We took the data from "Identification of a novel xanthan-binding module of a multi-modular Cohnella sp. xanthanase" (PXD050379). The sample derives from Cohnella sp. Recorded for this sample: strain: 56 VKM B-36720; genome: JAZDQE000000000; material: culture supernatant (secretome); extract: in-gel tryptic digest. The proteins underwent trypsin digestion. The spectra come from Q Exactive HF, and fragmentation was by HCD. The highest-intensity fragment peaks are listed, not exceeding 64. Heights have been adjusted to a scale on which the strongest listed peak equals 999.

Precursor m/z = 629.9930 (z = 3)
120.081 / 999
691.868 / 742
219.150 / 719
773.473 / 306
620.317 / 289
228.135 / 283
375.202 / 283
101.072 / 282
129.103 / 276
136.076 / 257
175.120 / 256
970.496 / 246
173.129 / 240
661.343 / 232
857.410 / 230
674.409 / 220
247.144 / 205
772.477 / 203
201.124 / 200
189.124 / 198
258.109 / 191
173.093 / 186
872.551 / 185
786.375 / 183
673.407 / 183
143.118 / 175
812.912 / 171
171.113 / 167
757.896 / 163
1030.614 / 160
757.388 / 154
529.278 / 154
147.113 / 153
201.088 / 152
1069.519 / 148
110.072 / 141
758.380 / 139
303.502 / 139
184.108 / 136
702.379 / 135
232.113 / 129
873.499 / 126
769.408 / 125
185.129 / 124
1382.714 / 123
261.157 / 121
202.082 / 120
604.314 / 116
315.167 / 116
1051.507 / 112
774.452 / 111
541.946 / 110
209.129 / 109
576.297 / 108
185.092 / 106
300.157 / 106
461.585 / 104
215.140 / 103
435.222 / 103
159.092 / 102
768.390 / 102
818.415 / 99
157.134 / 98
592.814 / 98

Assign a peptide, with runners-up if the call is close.
FVQMPTTILAHDSSVGGK
Reliability: 99%

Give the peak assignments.
101.072 imm. Q | 110.072 imm. H | 120.081 imm. F | 129.103 y1-H2O | 147.113 y1 | 219.150 a2 | 247.144 b2 | 261.157 y3 | 300.157 int PTT | 375.202 b3 | 592.814 y12++ | 691.868 y14++ | 757.388 y15++ | 786.375 y8 | 812.912 y16-NH3++ | 857.410 y9 | 970.496 y10 | 1382.714 y14